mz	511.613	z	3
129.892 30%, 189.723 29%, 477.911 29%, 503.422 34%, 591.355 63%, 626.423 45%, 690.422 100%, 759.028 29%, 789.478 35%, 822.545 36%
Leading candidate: DSTLTEPVVM(ox)ALLK
Conf.: about even, 60%
Alternatives: something else (about even, 40%)
Observed mass: 1531.817 Da
Peak assignments:
y5	591.355
y6-64	626.423
y6	690.422
y7	789.478
y8-64	822.545

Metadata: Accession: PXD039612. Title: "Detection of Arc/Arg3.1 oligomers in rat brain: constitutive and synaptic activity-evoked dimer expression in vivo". Origin (species): Rattus norvegicus. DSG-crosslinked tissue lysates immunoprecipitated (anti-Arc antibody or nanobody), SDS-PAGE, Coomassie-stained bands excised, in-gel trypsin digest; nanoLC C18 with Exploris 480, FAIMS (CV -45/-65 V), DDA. The digestion used trypsin. Tandem mass spectra were obtained on Orbitrap Exploris 480 by means of HCD fragmentation.